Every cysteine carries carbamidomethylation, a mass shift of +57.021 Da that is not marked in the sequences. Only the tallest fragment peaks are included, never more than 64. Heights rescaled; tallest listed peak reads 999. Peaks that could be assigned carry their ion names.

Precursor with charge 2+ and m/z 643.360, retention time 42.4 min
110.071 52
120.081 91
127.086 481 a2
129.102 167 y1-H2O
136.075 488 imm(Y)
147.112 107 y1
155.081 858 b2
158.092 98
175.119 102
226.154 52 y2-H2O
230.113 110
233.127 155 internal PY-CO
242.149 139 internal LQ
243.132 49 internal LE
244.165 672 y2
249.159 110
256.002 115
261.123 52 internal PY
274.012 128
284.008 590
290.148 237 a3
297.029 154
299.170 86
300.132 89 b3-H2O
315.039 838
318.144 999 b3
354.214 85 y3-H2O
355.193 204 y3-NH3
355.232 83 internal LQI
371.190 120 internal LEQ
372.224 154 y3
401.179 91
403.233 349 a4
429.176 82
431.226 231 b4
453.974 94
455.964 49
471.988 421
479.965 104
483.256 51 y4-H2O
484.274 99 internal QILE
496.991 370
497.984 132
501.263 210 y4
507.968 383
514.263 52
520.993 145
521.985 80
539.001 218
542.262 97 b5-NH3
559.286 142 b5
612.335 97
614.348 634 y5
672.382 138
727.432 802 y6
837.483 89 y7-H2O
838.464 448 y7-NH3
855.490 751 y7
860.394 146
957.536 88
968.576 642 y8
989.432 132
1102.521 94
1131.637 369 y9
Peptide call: GPYLQILEQPK
Reliability: very high, 99%
PTMs: none
Calculated mass: 1284.7078 Da
Cleavages seen: 9 of 10
Taxon: Homo sapiens
Precursor neutral mass: 1284.705 Da
Residues the ladder does not order: G1-P2

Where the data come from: Organism(s): Homo sapiens. Peptide fragmentation: HCD.